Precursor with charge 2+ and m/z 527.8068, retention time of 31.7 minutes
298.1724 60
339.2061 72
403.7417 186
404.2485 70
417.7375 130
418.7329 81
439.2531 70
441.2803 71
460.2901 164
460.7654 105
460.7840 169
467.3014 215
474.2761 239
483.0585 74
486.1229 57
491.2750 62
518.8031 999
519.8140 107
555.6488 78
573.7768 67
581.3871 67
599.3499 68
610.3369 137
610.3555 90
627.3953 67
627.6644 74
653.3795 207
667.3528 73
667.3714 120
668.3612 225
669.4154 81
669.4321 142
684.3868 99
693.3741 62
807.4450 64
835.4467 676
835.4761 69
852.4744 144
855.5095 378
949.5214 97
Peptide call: QAWKLGPALA [90%]
Mods: none
Chemical formula: C50H79N13O12
Precursor error: +1.8 ppm
Share of listed intensity explained: 50%
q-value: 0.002
Measured neutral mass: 1053.599 Da
Order not fixed by the main ion series: Q1-A2, K4-G6, P7-A8, L9-A10
Matched peaks: 669.43 is y7, 855.51 is y8, 684.39 is b6, 852.47 is b8, 610.34 is b5-NH3, 667.35 is b6-NH3, 835.45 is b8-NH3, 417.74 is b8-H2O 2+, 474.28 is b9-H2O 2+, 518.80 is precursor-H2O 2+

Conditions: The sample analysed here came from Mus musculus. The workflow contained no protease digestion step. MS instrument: timsTOF HT.